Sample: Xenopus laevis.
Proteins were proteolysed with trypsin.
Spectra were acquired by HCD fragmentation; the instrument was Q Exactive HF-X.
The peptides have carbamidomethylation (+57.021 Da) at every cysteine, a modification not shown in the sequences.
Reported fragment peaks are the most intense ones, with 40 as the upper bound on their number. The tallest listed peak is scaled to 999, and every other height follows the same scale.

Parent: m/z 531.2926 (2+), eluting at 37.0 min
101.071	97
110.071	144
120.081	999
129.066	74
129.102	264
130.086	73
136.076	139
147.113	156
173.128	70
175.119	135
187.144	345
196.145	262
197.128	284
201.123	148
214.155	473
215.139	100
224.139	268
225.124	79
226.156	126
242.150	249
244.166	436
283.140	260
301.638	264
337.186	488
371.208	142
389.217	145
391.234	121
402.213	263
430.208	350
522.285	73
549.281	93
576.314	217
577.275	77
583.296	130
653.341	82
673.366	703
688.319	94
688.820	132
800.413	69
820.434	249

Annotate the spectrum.
ion	m/z
y1	147.113
y2	244.166
y3	391.234
y6	576.314
y7	673.366
y7^2+	337.186
y8	820.434
b2	242.150
b3	389.217
y1-18	129.102
y1-17	130.086
y2-18	226.156
b2-18	224.139
b2-17	225.124
b3-18	371.208
b7-18	653.341
b8-18	800.413
a1	101.071
a2	214.155
prec-18^2+	522.285
int(GA)	129.066
int(PGGA)	283.140
int(PGGAF)	430.208
immonium F	120.081

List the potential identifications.
1. QLFPGGAFPK	0.99

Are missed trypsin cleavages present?
Zero missed sites.

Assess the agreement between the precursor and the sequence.
Theoretical m/z 531.2926; mass error +0.1 ppm.